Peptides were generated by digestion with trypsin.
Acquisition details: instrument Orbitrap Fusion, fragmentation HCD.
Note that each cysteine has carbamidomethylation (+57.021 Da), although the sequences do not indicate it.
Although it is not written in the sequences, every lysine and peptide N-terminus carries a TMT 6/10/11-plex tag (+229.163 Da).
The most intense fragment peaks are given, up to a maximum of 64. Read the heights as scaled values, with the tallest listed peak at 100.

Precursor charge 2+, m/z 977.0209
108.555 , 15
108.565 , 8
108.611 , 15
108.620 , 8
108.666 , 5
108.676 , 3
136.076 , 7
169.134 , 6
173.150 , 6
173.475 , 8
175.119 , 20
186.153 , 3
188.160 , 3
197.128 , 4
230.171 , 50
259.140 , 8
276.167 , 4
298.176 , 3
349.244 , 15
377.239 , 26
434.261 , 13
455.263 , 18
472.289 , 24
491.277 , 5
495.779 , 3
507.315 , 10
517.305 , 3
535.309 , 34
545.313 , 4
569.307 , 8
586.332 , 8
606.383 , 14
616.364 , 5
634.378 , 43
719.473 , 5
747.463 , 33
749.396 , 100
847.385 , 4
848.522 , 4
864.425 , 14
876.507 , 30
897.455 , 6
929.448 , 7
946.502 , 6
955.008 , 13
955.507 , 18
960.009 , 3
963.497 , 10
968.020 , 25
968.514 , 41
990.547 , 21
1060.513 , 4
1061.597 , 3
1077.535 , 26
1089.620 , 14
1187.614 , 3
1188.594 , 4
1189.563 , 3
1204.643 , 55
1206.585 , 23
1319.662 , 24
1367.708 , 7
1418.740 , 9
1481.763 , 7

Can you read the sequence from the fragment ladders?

For precursor m/z 977.0209 and charge 2+: neutral mass 1952.027 Da.

y ladder from the C-terminus, baseline water + proton = 19.018:
y1 175.119: +156.101 = R
y2 276.167: +101.048 = T
y4 472.289: +196.122 = a gap, perhaps P + V
y5 586.332: +114.043 = N
y6 749.396: +163.064 = Y
y7 864.425: +115.029 = D
y8 963.497: +99.072 = V
y9 1077.535: +114.038 = N
y10 1206.585: +129.050 = E
y11 1319.662: +113.077 = L/I
y12 1418.740: +99.078 = V
What remains between the final y ion and the whole peptide (MH+)? 534.29 = unidentified residues

Reading from the N-terminal end, the b series starts at a proton (1.007):
b1 377.239: +376.232 = F with the terminal +229.16
b2 434.261: +57.022 = G
b3 535.309: +101.048 = T
b4 634.378: +99.069 = V
b5 747.463: +113.085 = L/I
b6 876.507: +129.044 = E
b7 990.547: +114.040 = N
b8 1089.620: +99.073 = V
b9 1204.643: +115.023 = D
b10 1367.708: +163.065 = Y
b11 1481.763: +114.055 = N

Reading, N- to C-terminus: FGTVLENVDYN<gap 196.122>TR (unresolved stretches are given as masses). Each L may be isoleucine.

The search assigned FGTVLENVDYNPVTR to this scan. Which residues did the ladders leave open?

PV accounts for the 196.122 gap (calc. 196.121).
The peptide's calculated mass is 1952.021 Da.

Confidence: near certain
Ion assignments: 175.119: y1; 276.167: y2; 472.289: y4; 586.332: y5; 749.396: y6; 864.425: y7; 963.497: y8; 1077.535: y9; 1206.585: y10; 1319.662: y11; 1418.740: y12; 377.239: b1; 434.261: b2; 535.309: b3; 634.378: b4; 747.463: b5; 876.507: b6; 990.547: b7; 1089.620: b8; 1204.643: b9; 1367.708: b10; 1481.763: b11; 259.140: y2-NH3; 455.263: y4-NH3; 569.307: y5-NH3; 1060.513: y9-NH3; 616.364: b4-H2O; 1187.614: b9-NH3; 349.244: a1; 507.315: a3; 606.383: a4; 968.020: prec-H2O(2+); 968.514: prec-NH3(2+); 169.134: int. PV-CO; 197.128: int. PV; 298.176: int. PVT; 136.076: immonium Y; 230.171: cleaved tag